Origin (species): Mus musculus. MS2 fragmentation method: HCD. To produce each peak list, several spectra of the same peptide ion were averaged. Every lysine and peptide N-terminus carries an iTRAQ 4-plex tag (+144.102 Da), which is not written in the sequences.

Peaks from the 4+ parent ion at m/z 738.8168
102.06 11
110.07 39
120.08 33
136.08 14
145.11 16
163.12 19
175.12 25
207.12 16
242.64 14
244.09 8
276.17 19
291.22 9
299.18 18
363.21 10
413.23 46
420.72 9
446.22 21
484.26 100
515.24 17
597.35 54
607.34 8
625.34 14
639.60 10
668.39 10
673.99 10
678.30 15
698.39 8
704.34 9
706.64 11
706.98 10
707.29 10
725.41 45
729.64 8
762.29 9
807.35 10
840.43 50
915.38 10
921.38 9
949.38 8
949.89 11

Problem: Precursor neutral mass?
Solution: That works out to 2951.238 Da: (m/z − 1.00728) × 4.

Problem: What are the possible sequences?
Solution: WDS[Phospho]YENFNQHHEDSVDGALAHTR
P(correct): 0.98

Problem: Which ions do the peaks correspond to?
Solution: immonium E 102.06, immonium H 110.07, immonium F 120.08, immonium Y 136.08, tag ion 145.11, y1 175.12, y3^2 207.12, y4^2 242.64, int(EN) 244.09, y2 276.17, y5^2 299.18, y7^2 363.21, y3 413.23, y8^2 420.72, b2 446.22, y4 484.26, b3-H3PO4 515.24, y5 597.35, b4-H3PO4 678.30, y13^2 704.34, y7 725.41, b17^3 762.29, b5-H3PO4 807.35, y8 840.43, b6-H3PO4 921.38